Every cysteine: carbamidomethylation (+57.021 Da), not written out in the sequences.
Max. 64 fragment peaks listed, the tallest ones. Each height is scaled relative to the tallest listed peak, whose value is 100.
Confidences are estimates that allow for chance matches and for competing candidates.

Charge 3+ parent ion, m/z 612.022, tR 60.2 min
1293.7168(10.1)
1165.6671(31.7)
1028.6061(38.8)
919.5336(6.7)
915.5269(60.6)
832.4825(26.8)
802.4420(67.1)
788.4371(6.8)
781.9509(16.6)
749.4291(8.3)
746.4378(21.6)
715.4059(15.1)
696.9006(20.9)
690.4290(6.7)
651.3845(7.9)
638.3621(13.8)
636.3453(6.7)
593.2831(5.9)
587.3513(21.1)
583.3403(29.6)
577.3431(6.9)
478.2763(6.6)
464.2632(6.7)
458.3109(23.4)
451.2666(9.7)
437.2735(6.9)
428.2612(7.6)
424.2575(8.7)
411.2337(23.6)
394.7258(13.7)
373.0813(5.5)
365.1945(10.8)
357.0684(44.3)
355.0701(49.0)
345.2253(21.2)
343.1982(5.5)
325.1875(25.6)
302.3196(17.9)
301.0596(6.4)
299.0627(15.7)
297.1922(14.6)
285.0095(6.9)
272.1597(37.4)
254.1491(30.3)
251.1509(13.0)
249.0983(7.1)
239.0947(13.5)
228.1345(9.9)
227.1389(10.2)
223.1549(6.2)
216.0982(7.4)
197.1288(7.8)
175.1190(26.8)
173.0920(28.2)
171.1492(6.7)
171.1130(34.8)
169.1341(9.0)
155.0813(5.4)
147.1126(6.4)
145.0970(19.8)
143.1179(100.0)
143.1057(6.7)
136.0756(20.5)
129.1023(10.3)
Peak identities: 175.1190 is y1, 345.2253 is y3, 458.3109 is y4, 587.3513 is y5, 715.4059 is y6, 802.4420 is y7, 915.5269 is y8, 1028.6061 is y9, 1165.6671 is y10, 583.3403 is y10^2+, 1293.7168 is y11, 696.9006 is y12^2+, 746.4378 is y13^2+, 781.9509 is y14^2+, 832.4825 is y15^2+, 171.1130 is b2, 272.1597 is b3, 343.1982 is b4, 919.5336 is b9, 638.3621 is y11-H2O^2+, 254.1491 is b3-H2O, 325.1875 is b4-H2O, 424.2575 is b5-H2O, 651.3845 is b7-H2O, 788.4371 is b8-H2O, 394.7258 is b8-H2O^2+, 451.2666 is b9-H2O^2+, 143.1179 is a2, 145.0970 is int(TA-CO), 155.0813 is int(TA-H2O), 173.0920 is int(TA), 216.0982 is int(SQ), 223.1549 is int(HL-CO), 228.1345 is int(VQ), 251.1509 is int(HL), 365.1945 is int(VQH), 464.2632 is int(VVQH), 478.2763 is int(VQHL)
Possible sequences:
1) GLTAVVQHLLSQEIGLR: 99%
Chemical formula: C81H140N24O24
Monoisotopic mass: 1833.0472 Da
Matched intensity: 72%
Protein's organism: Giardia duodenalis
Observed mass: 1833.044 Da
Order taken from the database: G1-L2, G15-L16

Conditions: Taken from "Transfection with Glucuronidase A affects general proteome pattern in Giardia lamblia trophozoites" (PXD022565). Taxon: Giardia duodenalis assemblage B. Experimental condition: strain: WBC6; material: trophozoites; genotype: wild type (untransfected); medium: modified TYI-S-33. Digested with trypsin. Spectra were acquired by HCD fragmentation; the instrument was Q Exactive HF.